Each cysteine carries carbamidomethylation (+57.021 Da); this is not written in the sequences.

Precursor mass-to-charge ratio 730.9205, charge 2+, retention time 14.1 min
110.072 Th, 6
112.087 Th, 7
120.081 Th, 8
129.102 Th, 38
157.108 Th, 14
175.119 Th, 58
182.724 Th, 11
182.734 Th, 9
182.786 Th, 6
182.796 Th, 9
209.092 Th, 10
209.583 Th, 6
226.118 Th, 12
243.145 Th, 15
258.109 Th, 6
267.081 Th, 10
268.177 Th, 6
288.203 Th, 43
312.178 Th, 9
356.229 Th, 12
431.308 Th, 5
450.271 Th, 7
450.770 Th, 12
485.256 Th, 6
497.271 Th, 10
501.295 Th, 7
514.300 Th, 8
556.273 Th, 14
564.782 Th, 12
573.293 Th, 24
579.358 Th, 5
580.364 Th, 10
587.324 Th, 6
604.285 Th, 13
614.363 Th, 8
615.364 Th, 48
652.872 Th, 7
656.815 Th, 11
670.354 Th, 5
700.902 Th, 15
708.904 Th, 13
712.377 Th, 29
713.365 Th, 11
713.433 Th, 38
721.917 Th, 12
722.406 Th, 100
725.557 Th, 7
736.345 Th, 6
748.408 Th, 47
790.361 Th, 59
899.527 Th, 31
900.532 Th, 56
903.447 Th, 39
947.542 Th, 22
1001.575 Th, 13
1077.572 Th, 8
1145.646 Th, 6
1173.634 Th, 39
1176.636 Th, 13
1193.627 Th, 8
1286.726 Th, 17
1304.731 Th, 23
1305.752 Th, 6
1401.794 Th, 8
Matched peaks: 175.119 -> y1 +R, 288.203 -> y2 +L, 514.300 -> y4 +PE, 748.408 -> y6 +PH, 1077.572 -> y9 +TVE, 1176.636 -> y10 +V, 1304.731 -> y11 +K, 652.872 -> y11^2+, 713.433 -> b6, 947.542 -> b8 +PH, 1173.634 -> b10 +PE, 587.324 -> b10^2+, 1286.726 -> b11 +L, 157.108 -> y1-H2O, 497.271 -> y4-NH3, 268.177 -> b2-NH3, 1145.646 -> a10, 721.917 -> precursor-H2O^2+, 722.406 -> precursor-NH3^2+, 110.072 -> immonium H, 112.087 -> immonium R-NH3
Match: RKVTVEPHPELR 0.99
Theoretical neutral mass: 1459.8259 Da
Bonds covered: 7 of 11
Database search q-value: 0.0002
Species: Homo sapiens
Observed mass: 1459.826 Da
Stretches of unproven order: T4-E6, P7-H8, P9-E10

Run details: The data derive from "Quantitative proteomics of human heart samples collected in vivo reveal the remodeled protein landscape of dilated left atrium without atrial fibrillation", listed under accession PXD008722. In terms of species, the sample is from Homo sapiens. The sample: material: right atrium biopsy; clinical group: mitral valve regurgitation; fraction: 1. Proteins were proteolysed with trypsin. The spectra come from Q Exactive, and fragmentation was by HCD.